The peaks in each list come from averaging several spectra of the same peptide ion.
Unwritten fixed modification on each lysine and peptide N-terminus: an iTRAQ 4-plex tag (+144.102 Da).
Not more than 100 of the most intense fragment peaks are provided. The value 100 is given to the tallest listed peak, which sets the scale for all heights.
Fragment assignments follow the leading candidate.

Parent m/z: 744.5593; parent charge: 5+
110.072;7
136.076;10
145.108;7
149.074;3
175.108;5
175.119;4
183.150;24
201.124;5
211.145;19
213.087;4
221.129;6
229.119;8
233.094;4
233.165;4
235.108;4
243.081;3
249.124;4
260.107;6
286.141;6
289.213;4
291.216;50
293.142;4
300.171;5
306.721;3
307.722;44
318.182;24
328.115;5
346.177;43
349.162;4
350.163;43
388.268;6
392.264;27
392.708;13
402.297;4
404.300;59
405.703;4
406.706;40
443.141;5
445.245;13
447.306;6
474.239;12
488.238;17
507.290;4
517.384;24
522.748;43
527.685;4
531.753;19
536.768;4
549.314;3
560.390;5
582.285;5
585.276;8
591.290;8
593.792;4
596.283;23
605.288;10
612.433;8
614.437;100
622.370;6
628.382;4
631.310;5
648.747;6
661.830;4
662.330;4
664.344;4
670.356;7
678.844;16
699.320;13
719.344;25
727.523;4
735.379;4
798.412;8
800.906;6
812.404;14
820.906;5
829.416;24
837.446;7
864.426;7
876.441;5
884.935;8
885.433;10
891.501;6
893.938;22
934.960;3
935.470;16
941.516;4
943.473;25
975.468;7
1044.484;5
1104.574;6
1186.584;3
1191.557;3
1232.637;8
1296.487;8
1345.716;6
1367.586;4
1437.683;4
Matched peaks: 110.072 is Imm-H; 136.076 is Imm-Y; 145.108 is cleaved tag; 183.150 is int. LP-CO; 201.124 is int. SI; 211.145 is int. LP; 213.087 is int. DP; 229.119 is int. ID; 235.108 is int. SF; 260.107 is int. MQ; 291.216 is y1+; 293.142 is b4++; 307.722 is y4++; 328.115 is int. DPD; 350.163 is b5++; 404.300 is y2+; 406.706 is b6++; 443.141 is int. DPDD; 488.238 is b7++; 517.384 is y3+; 522.748 is b8-H2O++; 531.753 is b8++; 585.276 is b4+; 596.283 is b9-H2O++; 605.288 is b9++; 614.437 is y4+; 661.830 is b10++; 662.330 is b10++ isotope; 699.320 is b5+; 719.344 is b11++; 727.523 is y5+; 812.404 is b6+; 975.468 is b7+; 1044.484 is b8-H2O+; 1191.557 is b9-H2O+; 1437.683 is b11+
Putative peptide: SDTHNLYSFIDPDDDEEEHSIEMQLPLIK
ID confidence: fairly high
Modified residues: only the fixed ones
Chemical formula: C157[13C]6H248N38[15N]2O57S
Explained intensity: 58%

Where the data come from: Organism: Plasmodium falciparum. Fragmentation | HCD.